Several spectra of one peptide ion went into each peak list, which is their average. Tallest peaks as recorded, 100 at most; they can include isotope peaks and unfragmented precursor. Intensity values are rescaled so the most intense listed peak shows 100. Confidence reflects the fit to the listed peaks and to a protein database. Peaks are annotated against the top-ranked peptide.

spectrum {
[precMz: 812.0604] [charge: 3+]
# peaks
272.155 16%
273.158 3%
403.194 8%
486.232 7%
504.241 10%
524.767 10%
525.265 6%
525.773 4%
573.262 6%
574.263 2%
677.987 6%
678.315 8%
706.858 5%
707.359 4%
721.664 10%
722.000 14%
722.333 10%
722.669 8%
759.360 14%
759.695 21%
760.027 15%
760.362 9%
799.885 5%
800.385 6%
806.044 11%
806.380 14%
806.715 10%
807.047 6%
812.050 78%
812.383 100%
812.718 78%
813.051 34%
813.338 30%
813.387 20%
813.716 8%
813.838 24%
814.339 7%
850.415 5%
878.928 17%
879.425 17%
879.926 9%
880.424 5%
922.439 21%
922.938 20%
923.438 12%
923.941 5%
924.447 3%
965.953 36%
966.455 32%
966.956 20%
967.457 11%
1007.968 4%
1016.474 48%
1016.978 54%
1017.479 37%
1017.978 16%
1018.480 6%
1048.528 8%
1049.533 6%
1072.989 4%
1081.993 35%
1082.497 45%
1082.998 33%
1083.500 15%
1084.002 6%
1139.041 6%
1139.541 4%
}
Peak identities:
| m/z | ion |
|---|---|
| 1048.528 | y8 |
| 524.767 | y8++ |
| 706.858 | y12++ |
| 799.885 | y14++ |
| 850.415 | y15++ |
| 878.928 | y16++ |
| 922.439 | y17++ |
| 965.953 | y18++ |
| 1016.474 | y19++ |
| 1081.993 | y20++ |
| 721.664 | y20+++ |
| 759.360 | y21+++ |
| 272.155 | b3 |
| 403.194 | b4 |
| 504.241 | b5 |
| 1007.968 | y19-NH3++ |
| 1072.989 | y20-H2O++ |
| 486.232 | b5-H2O |
| 573.262 | b6-H2O |
| 806.044 | precursor-H2O+++ |
| 812.050 | precursor+++ |
| 273.158 | b3 isotope |
| 525.265 | y8++ isotope |
| 525.773 | y8++ 2nd isotope |
| 574.263 | b6-H2O isotope |
| 707.359 | y12++ isotope |
| 722.000 | y20+++ isotope |
| 722.333 | y20+++ 2nd isotope |
| 722.669 | y20+++ 3rd isotope |
| 759.695 | y21+++ isotope |
| 760.027 | y21+++ 2nd isotope |
| 760.362 | y21+++ 3rd isotope |
| 800.385 | y14++ isotope |
| 806.380 | precursor-H2O+++ isotope |
| 806.715 | precursor-H2O+++ 2nd isotope |
| 807.047 | precursor-H2O+++ 3rd isotope |
| 812.383 | precursor+++ isotope |
| 812.718 | precursor+++ 2nd isotope |
| 813.051 | precursor+++ 3rd isotope |
| 879.425 | y16++ isotope |
| 879.926 | y16++ 2nd isotope |
| 880.424 | y16++ 3rd isotope |
| 922.938 | y17++ isotope |
| 923.438 | y17++ 2nd isotope |
| 923.941 | y17++ 3rd isotope |
| 966.455 | y18++ isotope |
| 966.956 | y18++ 2nd isotope |
| 967.457 | y18++ 3rd isotope |
| 1016.978 | y19++ isotope |
| 1017.479 | y19++ 2nd isotope |
| 1017.978 | y19++ 3rd isotope |
| 1049.533 | y8 isotope |
| 1082.497 | y20++ isotope |
| 1082.998 | y20++ 2nd isotope |
| 1083.500 | y20++ 3rd isotope |
Rank 1: SAIMTSSGTADHAGVPIKDEQYR (confidence 0.90)
Elemental formula: C102H164N30O37S | Calculated monoisotopic mass: 2433.1594 Da | Cleavages seen: 10 of 22 | Order not shown by the fragments: S1-A2, A10-D11, H12-V15, P16-R23

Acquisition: In terms of species, the sample is from Zea mays. The fragmentation method was CID.